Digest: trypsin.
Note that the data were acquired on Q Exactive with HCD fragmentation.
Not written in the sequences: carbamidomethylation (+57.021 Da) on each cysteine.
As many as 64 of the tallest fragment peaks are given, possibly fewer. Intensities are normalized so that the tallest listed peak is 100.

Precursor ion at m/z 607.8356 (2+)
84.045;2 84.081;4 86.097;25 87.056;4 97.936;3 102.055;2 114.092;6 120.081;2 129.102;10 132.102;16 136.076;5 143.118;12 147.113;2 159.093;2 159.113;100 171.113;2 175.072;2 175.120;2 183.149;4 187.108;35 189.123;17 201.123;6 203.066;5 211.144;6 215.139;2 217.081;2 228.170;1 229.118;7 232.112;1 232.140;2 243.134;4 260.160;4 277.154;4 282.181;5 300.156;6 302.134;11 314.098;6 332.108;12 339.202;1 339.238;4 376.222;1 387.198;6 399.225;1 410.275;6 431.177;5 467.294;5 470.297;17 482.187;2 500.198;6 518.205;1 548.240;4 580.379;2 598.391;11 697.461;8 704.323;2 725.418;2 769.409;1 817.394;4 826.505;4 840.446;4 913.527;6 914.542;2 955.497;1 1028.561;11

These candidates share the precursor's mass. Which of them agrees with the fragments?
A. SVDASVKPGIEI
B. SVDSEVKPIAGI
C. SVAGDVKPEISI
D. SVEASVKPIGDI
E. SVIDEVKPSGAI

Option B.

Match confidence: 0.99
Matched peaks:
159.113  a2
187.108  b2
86.097  imm(L/I)
189.123  y2
470.297  y5
132.102  y1
332.108  int(DSE)
1028.561  y10
302.134  b3
598.391  y6
697.461  y7
229.118  int(EV)
913.527  y9
201.123  int(EV-CO)
314.098  int(DSE-H2O)
211.144  int(PI)
114.092  y1-H2O
500.198  b5-H2O
410.275  int(KPIA)
282.181  int(PIA)
431.177  int(VDSE)
203.066  int(DS)
84.081  imm(K-NH3)
260.160  y3
183.149  int(PI-CO)
339.238  int(KPI)
826.505  y8
102.055  imm(E)
171.113  y2-H2O
217.081  int(SE)
84.045  imm(E-H2O)
175.072  int(DS-CO)
339.202  int(PIAG)
228.170  int(VK)
518.205  b5